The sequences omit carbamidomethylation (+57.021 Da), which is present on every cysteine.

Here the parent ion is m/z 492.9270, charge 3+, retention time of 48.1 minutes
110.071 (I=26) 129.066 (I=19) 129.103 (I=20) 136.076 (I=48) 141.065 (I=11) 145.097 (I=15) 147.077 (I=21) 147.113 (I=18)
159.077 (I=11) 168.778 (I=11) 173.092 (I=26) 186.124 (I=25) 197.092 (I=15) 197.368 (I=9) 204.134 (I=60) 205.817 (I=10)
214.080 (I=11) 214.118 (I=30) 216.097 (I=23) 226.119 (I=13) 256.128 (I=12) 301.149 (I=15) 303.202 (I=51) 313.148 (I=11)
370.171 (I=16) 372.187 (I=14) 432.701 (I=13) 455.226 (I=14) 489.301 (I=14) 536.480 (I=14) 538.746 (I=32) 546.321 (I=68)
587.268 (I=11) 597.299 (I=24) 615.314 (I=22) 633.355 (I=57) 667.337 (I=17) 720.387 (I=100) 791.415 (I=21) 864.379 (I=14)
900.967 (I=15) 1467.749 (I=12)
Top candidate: VNTATAGAASSGSVVGK
How sure: very strong, 99%
Alternatives: n/a
Chemical formula: C60H105N19O24
Precursor error: +0.8 ppm
Matched intensity: 66%
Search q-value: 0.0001
Protein's organism: Trypanosoma cruzi
Neutral mass: 1475.759 Da
What each peak is: 129.066 int(AG); 129.103 y1-H2O; 141.065 int(AS-H2O); 145.097 int(TA-CO); 147.113 y1; 159.077 int(AS); 173.092 int(TA); 186.124 a2; 197.092 b2-NH3; 204.134 y2; 214.118 b2; 216.097 int(NT); 301.149 int(ATAG); 303.202 y3; 489.301 y5; 546.321 y6; 597.299 b7-H2O; 615.314 b7; 633.355 y7; 720.387 y8; 791.415 y9

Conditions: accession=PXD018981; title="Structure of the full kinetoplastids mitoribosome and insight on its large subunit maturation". The study covers Leishmania tarentolae and Trypanosoma cruzi cruzi. The proteins underwent trypsin digestion. Acquired on Q Exactive.